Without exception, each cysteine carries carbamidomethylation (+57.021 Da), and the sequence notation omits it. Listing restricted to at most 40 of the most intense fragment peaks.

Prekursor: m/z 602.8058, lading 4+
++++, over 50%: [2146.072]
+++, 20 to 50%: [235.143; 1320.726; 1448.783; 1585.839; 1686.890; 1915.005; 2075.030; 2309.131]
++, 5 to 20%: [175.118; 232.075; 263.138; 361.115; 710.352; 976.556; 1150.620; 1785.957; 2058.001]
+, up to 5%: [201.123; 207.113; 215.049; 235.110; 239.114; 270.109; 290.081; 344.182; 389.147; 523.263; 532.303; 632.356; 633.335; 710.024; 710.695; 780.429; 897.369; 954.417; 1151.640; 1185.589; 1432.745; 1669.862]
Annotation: 175.118 [y(1)] | 523.263 [y(4)] | 780.429 [y(6)] | 976.556 [y(8)] | 532.303 [y(9)^2] | 1150.620 [y(10)] | 632.356 [y(11)^2] | 1320.726 [y(12)] | 1448.783 [y(13)] | 1585.839 [y(14)] | 1686.890 [y(15)] | 1785.957 [y(16)] | 1915.005 [y(17)] | 2075.030 [y(18)] | 2146.072 [y(19)] | 2309.131 [y(20)] | 263.138 [b(2)] | 1669.862 [y(15)-17] | 2058.001 [y(18)-17] | 235.143 [a(2)] | 201.123 [VT internal] | 207.113 [YA-28 internal] | 232.075 [AC internal] | 235.110 [YA internal] | 239.114 [TH internal] | 290.081 [CE internal] | 361.115 [ACE internal] | 389.147 [CEV internal]
Best hit: VYACEVTHQGLSSPVTK(+28.03)SFNR [0.85]
PTMs: dimethylation on K17
Elemental formula: C105H166N30O33S
Intensity explained: 93%
Observed mass: 2407.194 Da
Order taken from the database: P14-V15, T16-K17, S18-N20

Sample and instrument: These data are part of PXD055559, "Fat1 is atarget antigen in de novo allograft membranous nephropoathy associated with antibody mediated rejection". Sample: Homo sapiens. Experimental condition: material: kidney allograft glomeruli (laser-microdissected, FFPE). The sample was digested using trypsin. The measurements were made on Q Exactive.